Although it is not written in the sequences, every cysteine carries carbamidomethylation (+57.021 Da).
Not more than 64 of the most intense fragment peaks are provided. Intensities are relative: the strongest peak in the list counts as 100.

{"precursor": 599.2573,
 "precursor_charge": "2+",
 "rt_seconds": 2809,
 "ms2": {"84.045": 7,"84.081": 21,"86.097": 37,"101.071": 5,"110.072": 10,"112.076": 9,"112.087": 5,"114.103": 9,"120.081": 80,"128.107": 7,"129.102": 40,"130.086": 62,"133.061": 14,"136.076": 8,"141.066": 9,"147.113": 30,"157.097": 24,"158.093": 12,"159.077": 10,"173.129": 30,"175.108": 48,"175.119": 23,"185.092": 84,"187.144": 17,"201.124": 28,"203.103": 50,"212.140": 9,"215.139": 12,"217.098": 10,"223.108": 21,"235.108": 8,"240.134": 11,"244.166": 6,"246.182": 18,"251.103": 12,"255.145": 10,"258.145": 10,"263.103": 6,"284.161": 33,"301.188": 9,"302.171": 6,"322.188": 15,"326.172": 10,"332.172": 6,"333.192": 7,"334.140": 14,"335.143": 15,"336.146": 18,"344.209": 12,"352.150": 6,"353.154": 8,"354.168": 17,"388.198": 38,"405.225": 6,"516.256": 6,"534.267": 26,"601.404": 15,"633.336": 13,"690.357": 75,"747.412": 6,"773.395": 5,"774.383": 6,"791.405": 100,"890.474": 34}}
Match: FDDDEDKWK (prob. 0.90)
PTMs: none
Theoretical neutral mass: 1196.4986 Da
Error: +1.2 ppm
Share of listed intensity explained: 20%
Backbone bonds with an ion: 3 of 8
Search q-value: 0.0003
Protein match: Putative phosphoesterase SAV1015 (SAV1015, Q99V77)
Protein positions: 153-161
Protein's organism: Staphylococcus aureus
Precursor neutral mass: 1196.500 Da
Order not fixed by the main ion series: F1-D2, D3-K7
What each peak is: 84.045 (Imm-E-H2O), 84.081 (Imm-K-NH3), 120.081 (Imm-F), 129.102 (y1-H2O), 130.086 (y1-NH3), 147.113 (y1), 235.108 (a2), 263.103 (b2), 333.192 (y2)

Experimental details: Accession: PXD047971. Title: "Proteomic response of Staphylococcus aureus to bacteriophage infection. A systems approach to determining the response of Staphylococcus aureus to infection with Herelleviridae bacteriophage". Species sampled: Staphylococcus aureus. The study asks how a phage-resistant clinical Staphylococcus aureus strain of sequence type 239 responds to infection with a Herelleviridae phage. Exponential cultures were either infected with phage vB_SauM-515A1 at MOI 10 or left uninfected for 30 min, in three biological replicates, and analysed by proteomics alongside transcriptomics. Experimental condition: strain: SA191REV (sequence type 239); material: cells; medium: LB. Proteolytic enzyme: trypsin. Analysis was carried out on Q Exactive HF.